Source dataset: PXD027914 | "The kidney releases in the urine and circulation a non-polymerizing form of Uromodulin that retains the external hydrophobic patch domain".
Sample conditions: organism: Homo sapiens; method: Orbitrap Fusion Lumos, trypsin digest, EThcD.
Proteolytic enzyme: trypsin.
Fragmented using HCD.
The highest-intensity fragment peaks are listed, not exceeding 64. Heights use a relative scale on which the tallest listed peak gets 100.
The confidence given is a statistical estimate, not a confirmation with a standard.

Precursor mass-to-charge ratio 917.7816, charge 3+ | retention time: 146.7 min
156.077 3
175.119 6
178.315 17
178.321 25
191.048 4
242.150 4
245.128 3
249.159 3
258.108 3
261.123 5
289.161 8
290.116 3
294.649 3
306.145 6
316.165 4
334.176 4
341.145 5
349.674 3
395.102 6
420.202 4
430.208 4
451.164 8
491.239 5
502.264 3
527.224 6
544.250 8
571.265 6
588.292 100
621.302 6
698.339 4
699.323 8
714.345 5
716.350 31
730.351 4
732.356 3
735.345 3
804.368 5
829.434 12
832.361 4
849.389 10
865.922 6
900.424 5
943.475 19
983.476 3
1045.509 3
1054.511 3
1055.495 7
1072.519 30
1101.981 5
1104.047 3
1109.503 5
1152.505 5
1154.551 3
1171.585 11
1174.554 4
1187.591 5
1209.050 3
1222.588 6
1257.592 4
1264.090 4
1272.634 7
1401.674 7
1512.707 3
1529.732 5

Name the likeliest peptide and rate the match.
AAYPFANNPYLQETVENLQPAMNR
Estimated confidence: 0.99

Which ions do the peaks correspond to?
175.119 (y(1)); 242.150 (internal-LQ); 245.128 (internal-PF); 258.108 (internal-QE); 261.123 (internal-YP); 289.161 (y(2)); 294.649 (y(5)(2+)); 306.145 (b(3)); 316.165 (internal-PFA); 420.202 (y(3)); 430.208 (internal-PFAN); 491.239 (y(4)); 502.264 (internal-PYLQ); 544.250 (internal-PFANN); 571.265 (y(5)-17); 588.292 (y(5)); 621.302 (b(6)); 699.323 (y(6)-17); 716.350 (y(6)); 732.356 (internal-PYLQET); 735.345 (b(7)); 829.434 (y(7)); 832.361 (b(8)-17); 849.389 (b(8)); 943.475 (y(8)); 1054.511 (y(9)-18); 1055.495 (y(9)-17); 1072.519 (y(9)); 1109.503 (b(10)); 1154.551 (y(10)-17); 1171.585 (y(10)); 1222.588 (b(11)); 1272.634 (y(11)); 1401.674 (y(12)); 1512.707 (y(13)-17); 1529.732 (y(13))

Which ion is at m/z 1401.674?
The identity of the m/z 1401.674 peak is y(12): the last 12 residues (ETVENLQPAMNR), charge 1+.

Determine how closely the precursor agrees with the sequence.
The theoretical value, m/z 917.7780, yields a relative error of +3.9 ppm.

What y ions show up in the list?
y1, y2, y3, y4, y5, y6, y7, y8, y9, y10, y11, y12 and y13.